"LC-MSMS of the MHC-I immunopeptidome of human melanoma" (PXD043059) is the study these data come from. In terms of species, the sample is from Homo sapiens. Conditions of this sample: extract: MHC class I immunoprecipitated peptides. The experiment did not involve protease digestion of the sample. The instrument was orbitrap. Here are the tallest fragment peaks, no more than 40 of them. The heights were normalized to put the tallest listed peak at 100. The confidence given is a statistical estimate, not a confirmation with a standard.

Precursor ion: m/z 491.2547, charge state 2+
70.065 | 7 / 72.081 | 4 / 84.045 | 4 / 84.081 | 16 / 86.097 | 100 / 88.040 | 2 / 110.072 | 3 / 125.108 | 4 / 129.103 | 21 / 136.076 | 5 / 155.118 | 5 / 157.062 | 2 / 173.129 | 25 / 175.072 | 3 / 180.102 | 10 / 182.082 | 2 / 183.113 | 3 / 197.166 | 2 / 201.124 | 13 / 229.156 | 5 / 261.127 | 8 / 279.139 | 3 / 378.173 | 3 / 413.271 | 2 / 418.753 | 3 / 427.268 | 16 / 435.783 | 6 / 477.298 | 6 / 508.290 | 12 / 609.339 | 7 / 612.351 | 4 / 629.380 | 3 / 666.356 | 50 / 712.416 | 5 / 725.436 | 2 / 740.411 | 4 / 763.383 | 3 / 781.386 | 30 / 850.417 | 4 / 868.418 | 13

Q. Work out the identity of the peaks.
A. 86.097: imm. L/I, 88.040: imm. D, 136.076: imm. Y, 173.129: a2, 182.082: y1, 183.113: b2-H2O, 201.124: b2, 508.290: y4, 609.339: y5, 666.356: y6, 763.383: y7-H2O, 781.386: y7, 868.418: y8

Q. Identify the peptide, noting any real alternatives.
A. LSDGTGRLY (confident)

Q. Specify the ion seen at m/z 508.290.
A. Identity of m/z 508.290: y4 - the last 4 residues (GRLY), charge 1+.

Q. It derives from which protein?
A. NudC domain-containing protein 1 (NUDCD1, Q96RS6), residues 129 to 137.